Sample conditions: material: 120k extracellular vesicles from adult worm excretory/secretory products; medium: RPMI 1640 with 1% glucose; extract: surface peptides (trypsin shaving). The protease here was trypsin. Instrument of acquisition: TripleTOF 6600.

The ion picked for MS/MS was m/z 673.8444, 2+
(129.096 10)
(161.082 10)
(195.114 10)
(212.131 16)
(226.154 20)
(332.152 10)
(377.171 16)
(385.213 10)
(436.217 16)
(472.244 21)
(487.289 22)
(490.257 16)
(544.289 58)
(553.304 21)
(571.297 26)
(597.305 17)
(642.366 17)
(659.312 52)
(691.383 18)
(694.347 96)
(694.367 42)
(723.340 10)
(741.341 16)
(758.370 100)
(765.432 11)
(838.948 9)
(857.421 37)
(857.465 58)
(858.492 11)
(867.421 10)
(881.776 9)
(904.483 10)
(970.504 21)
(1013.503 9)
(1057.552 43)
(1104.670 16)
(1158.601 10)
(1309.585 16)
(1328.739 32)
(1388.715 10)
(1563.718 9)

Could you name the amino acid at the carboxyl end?
Arginine, R.

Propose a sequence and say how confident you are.
STTSLVVDGPSQR (confidence 99%)

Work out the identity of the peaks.
758.37  y7
544.29  y5
659.31  y6
1057.55  y10
571.30  b6-H2O
472.24  b5-H2O
377.17  b4
490.26  b5
741.34  y7-NH3
1158.60  y11

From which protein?
Trematode PH-like domain-containing protein (T265_14556, A0A074Z9M6), residues 205 to 217.

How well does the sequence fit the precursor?
The m/z calculates to 673.8492, so the error is -7.1 ppm.

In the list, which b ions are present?
b4 and b5.

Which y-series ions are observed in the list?
y5, y6, y7, y10 and y11.